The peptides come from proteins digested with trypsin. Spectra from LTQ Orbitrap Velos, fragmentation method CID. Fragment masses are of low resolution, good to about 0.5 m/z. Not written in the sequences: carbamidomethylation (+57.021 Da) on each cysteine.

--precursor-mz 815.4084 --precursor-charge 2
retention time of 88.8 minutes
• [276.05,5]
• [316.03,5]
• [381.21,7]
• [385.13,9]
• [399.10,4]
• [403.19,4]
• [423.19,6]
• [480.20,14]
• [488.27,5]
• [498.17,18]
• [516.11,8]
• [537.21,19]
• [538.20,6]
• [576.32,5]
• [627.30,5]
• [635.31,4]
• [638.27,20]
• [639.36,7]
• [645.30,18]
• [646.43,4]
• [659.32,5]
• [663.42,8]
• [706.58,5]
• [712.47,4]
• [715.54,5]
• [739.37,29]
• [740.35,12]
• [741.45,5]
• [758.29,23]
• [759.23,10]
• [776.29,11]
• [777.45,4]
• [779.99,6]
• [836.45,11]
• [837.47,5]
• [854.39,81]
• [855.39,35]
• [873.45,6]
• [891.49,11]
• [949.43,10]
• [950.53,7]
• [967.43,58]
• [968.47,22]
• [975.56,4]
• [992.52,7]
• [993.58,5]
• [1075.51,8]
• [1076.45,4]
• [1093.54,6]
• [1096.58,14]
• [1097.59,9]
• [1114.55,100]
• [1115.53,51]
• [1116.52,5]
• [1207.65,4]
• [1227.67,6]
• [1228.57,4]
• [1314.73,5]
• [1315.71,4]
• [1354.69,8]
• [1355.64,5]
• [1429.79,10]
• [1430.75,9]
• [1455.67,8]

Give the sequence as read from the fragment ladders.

With a charge of 2+, the precursor at m/z 815.4084 amounts to 1628.802 Da as a neutral molecule.

y series (read from the C-terminus; start 19.018, water plus a proton):
y2 276.05: +257.03 = a gap that fits A + W, or C(+57.02) + P, or E + K/Q, or R + T (order open)
y3 423.19: +147.14 = F
y4 537.21: +114.02 = N
y5 638.27: +101.06 = T
y6 739.37: +101.10 = T
y7 854.39: +115.02 = D
y8 967.43: +113.04 = L/I
y9 1114.55: +147.12 = F
y10 1227.67: +113.12 = L/I
y11 1314.73: +87.06 = S
y12 1429.79: +115.06 = D
How far from the last y ion to MH+? 200.02 = a gap that fits A + E, or L/I + S, or T + V (order open)

b ladder from the N-terminus, baseline proton = 1.007:
b ion 316.03: +315.02 = a gap that fits E + W (order open)
b ion 403.19: +87.16 = S
b ion 516.11: +112.92 = L/I
b ion 663.42: +147.31 = F
b ion 776.29: +112.87 = L/I
b ion 891.49: +115.20 = D
b ion 992.52: +101.03 = T
b ion 1093.54: +101.02 = T
b ion 1207.65: +114.11 = N
b ion 1354.69: +147.04 = F
b ion 1455.67: +100.98 = T
Last b ion to whole peptide (MH+, less water): 156.13 = R

These singly charged ions give only part of the sequence: [200.02]DSLFLDTTNFTR. L = Leu or Ile.

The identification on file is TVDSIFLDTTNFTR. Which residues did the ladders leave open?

- TV: calculated 200.116, observed 200.02
The peptide's calculated mass is 1628.805 Da.

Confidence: 99%
Assigned peaks:
276.05: y_2
316.03: b_3
385.13: b_4-H2O
403.19: b_4
423.19: y_3
488.27: a_5
498.17: b_5-H2O
516.11: b_5
537.21: y_4
538.20: y_4 13C
635.31: a_6
638.27: y_5
639.36: y_5 13C
645.30: b_6-H2O
646.43: b_6-H2O 13C
663.42: b_6
715.54: y_12++
739.37: y_6
740.35: y_6 13C
758.29: b_7-H2O
759.23: b_7-H2O 13C
776.29: b_7
777.45: b_7 13C
836.45: y_7-H2O
854.39: y_7
855.39: y_7 13C
873.45: b_8-H2O
891.49: b_8
949.43: y_8-H2O
967.43: y_8
968.47: y_8 13C
992.52: b_9
993.58: b_9 13C
1075.51: b_10-H2O
1076.45: b_10-H2O 13C
1093.54: b_10
1096.58: y_9-H2O
1097.59: y_9-H2O 13C
1114.55: y_9
1115.53: y_9 13C
1207.65: b_11
1227.67: y_10
1228.57: y_10 13C
1314.73: y_11
1315.71: y_11 13C
1354.69: b_12
1355.64: b_12 13C
1429.79: y_12
1430.75: y_12 13C
1455.67: b_13